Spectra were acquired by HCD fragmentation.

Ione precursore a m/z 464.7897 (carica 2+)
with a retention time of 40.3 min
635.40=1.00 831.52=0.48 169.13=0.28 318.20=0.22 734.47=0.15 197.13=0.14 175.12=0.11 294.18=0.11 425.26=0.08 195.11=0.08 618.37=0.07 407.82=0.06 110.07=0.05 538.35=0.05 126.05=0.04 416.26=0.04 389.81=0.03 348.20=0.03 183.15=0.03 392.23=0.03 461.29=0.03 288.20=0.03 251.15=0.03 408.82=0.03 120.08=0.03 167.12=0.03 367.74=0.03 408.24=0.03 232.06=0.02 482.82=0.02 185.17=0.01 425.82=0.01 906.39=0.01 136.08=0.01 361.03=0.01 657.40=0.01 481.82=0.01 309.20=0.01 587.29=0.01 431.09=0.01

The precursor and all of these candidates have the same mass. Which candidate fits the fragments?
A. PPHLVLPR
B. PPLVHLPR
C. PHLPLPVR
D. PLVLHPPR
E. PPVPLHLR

E, i.e. PPVPLHLR. How many b and y ions match? 7 for A, 7 for B, 4 for C, 4 for D and 12 for E.

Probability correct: 99%
Fragment annotation:
* 635.40 = y5+
* 831.52 = y7+
* 169.13 = int(PV-CO)
* 318.20 = y5++
* 734.47 = y6+
* 197.13 = int(PV)
* 175.12 = y1+
* 294.18 = b3+
* 425.26 = y3+
* 195.11 = b2+
* 618.37 = y5-NH3+
* 110.07 = immonium H
* 538.35 = y4+
* 416.26 = y7++
* 348.20 = int(PLH)
* 461.29 = int(PLHL)
* 288.20 = y2+
* 251.15 = int(LH)
* 167.12 = a2+
* 367.74 = y6++
* 408.24 = y3-NH3+
* 657.40 = int(PVPLHL)